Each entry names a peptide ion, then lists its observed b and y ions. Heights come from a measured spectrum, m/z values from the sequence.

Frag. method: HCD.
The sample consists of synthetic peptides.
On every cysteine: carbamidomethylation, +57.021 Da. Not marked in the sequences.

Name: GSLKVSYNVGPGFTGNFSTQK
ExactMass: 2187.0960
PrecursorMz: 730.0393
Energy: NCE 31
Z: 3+
mz_values: [145.061,147.113,258.145,275.171,376.219,386.240,425.227,441.719,463.251,474.761,485.308,503.272,515.254,543.764,551.798,572.340,580.309,592.291,610.320,620.801,670.336,724.362,735.404,781.384,849.446,882.432,948.515,957.473,1005.536,1029.500,1086.521,1159.611,1183.574,1240.596]
intensity_values: [4,11,10,9,15,5,13,2,21,4,20,3,1,1,1,11,2,100,15,29,3,17,19,53,54,69,18,1,24,20,31,4,41,24]
ann: ["b2","y1","b3","y2","y3","b4","b8++","y8++","y4","b9++","b5","b10++","y9++","y10++","b11++","b6","b12++","y11++","y5","y12++","y13++","y6","b7","y7","b8","y8","b9","b19++","b10","y9","y10","b12","y11","y12"]

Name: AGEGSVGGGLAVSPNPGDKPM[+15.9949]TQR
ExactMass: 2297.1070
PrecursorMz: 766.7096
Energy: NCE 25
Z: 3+
mz_values: [129.066,175.119,258.108,315.130,388.708,402.162,501.230,523.258,558.252,580.280,615.273,628.806,648.313,672.322,721.856,757.375,776.408,785.379,813.917,842.428,856.416,870.939,891.435,899.449,948.983,955.484,992.499,1021.010,1042.516,1045.510,1085.531,1253.612,1256.605,1343.637]
intensity_values: [4,1,6,7,2,7,9,8,3,1,2,14,5,28,16,27,4,3,7,13,2,24,2,100,22,3,7,11,1,4,1,1,4,3]
ann: ["b2","y1","b3","b4","y6++","b5","b6","y9++","b7","y10++","b8","y11++","y5","y12++","y13++","y14++","y6","b10","y15++","y16++","b11","y17++","y7","y18++","y19++","b12","y20++","y21++","b13","y9","y22++","b15","y11","y12"]

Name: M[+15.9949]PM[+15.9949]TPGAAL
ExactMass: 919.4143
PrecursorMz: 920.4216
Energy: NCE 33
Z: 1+
mz_values: [203.139,245.095,331.198,392.131,428.250,493.179,529.298,647.253,718.290,773.386,789.327]
intensity_values: [3,33,3,18,100,30,23,3,5,5,3]
ann: ["y2","b2","y4","b3","y5","b4","y6","b6","b7","y8","b8"]

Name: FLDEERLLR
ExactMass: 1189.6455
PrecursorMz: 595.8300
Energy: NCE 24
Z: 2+
mz_values: [175.119,261.160,279.198,288.203,343.719,408.240,465.754,557.388,686.431,903.457,1016.541]
intensity_values: [59,9,16,8,34,100,24,16,8,6,66]
ann: ["y1","b2","y4++","y2","y5++","y6++","y7++","y4","y5","b7","b8"]

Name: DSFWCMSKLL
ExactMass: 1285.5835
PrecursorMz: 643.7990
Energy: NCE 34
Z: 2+
mz_values: [132.102,203.066,245.186,350.135,373.281,460.313,536.214,591.353,696.245,751.384,827.285,914.317,937.463,1155.496]
intensity_values: [100,34,78,23,48,21,26,18,15,67,15,12,20,15]
ann: ["y1","b2","y2","b3","y3","y4","b4","y5","b5","y6","b6","b7","y7","b9"]

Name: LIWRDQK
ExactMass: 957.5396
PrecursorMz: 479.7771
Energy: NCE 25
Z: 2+
mz_values: [147.113,227.175,275.171,366.693,390.198,413.255,423.235,546.299,569.356,684.383,732.379,812.441,845.463]
intensity_values: [9,19,38,15,2,1,20,6,3,100,98,12,11]
ann: ["y1","b2","y2","y5++","y3","b3","y6++","y4","b4","b5","y5","b6","y6"]

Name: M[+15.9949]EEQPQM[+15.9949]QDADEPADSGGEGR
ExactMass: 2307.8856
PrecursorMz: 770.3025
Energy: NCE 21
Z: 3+
mz_values: [232.140,277.085,406.128,418.204,423.191,475.226,487.712,534.186,562.258,638.258,677.285,702.287,748.322,759.298,775.805,845.375,888.360,906.333,952.390,974.417,1034.392,1089.444,1149.419,1160.481,1220.456,1275.508,1335.483,1464.525]
intensity_values: [4,9,10,3,84,12,5,61,11,3,16,9,9,15,13,100,40,14,3,15,8,16,4,8,5,4,6,23]
ann: ["y2","b2","b3","y4","y9++","y5","y10++","b4","y6","y13++","y7","y14++","y8","b6","y15++","y9","y17++","b7","y18++","y10","b8","y11","b9","y12","b10","y13","b11","b12"]

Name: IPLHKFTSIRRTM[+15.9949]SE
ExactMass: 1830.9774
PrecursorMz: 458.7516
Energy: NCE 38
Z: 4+
mz_values: [148.060,197.132,211.144,235.092,498.251,503.593,541.287,548.774,573.638,622.309,686.356,754.886,811.428]
intensity_values: [39,7,21,11,8,93,18,15,17,61,100,66,13]
ann: ["y1","b5+++","b2","y2","y8++","y12+++","y13+++","y9++","y14+++","y10++","y11++","y12++","y13++"]

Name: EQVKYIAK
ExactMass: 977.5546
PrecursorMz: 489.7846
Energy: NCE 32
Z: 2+
mz_values: [147.113,218.150,258.108,331.234,494.297,622.392,648.335,721.461,761.419,832.456]
intensity_values: [100,47,31,13,37,42,16,56,7,6]
ann: ["y1","y2","b2","y3","y4","y5","b5","y6","b6","b7"]

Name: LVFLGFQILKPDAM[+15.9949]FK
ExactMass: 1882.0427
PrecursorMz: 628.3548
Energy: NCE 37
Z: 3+
mz_values: [147.113,213.160,294.181,360.228,441.217,512.254,603.831,627.281,677.365,705.876,724.333,762.418,835.952,852.428,965.512,1078.597]
intensity_values: [25,92,26,20,10,27,5,5,7,26,100,13,6,38,33,26]
ann: ["y1","b2","y2","b3","y3","y4","y10++","y5","y11++","y12++","y6","y13++","y14++","y7","y8","y9"]

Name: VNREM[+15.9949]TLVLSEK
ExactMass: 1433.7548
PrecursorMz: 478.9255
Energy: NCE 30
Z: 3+
mz_values: [147.113,214.119,276.155,323.652,363.187,370.220,374.176,430.718,476.271,499.262,575.340,611.329,646.298,668.350,688.424,747.345,789.472,860.429,959.498]
intensity_values: [36,2,15,11,58,3,12,3,72,4,100,20,14,89,18,33,8,26,7]
ann: ["y1","b2","y2","b5++","y3","b3","b6++","b7++","y4","b4","y5","y10++","b5","y11++","y6","b6","y7","b7","b8"]

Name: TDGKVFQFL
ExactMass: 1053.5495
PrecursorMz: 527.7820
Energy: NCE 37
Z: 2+
mz_values: [132.102,217.082,274.103,279.170,324.671,402.198,477.258,501.267,648.335,776.394,838.482,953.509]
intensity_values: [100,74,7,88,3,27,4,66,37,34,11,4]
ann: ["y1","b2","b3","y2","b6++","b4","y8++","b5","b6","b7","y7","y8"]

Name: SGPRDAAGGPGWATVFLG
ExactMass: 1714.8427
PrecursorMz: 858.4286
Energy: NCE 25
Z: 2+
mz_values: [189.123,336.192,435.260,513.242,536.308,555.260,584.279,590.778,607.345,641.302,655.316,690.836,712.337,764.371,769.359,820.913,923.433,947.499,1004.520,1061.542,1109.512,1180.549,1281.597,1380.666]
intensity_values: [6,25,4,1,3,23,6,22,6,47,19,55,10,100,20,50,9,8,3,3,23,23,11,32]
ann: ["y2","y3","y4","b5","y5","b12++","b6","b13++","y6","b14++","b7","b15++","b8","b16++","b9","b17++","b11","y9","y10","y11","b12","b13","b14","b15"]

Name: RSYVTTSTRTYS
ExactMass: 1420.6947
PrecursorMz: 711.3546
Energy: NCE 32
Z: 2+
mz_values: [244.140,269.113,407.204,506.272,526.262,526.778,577.302,607.320,627.310,658.833,708.367,714.342,795.400,815.389,896.447,916.437,1015.505,1178.569,1265.601]
intensity_values: [10,22,13,32,6,100,35,15,17,90,30,19,26,16,22,46,32,29,48]
ann: ["b2","y2","b3","b4","y4","b9++","b10++","b5","y5","b11++","b6","y6","b7","y7","b8","y8","y9","y10","y11"]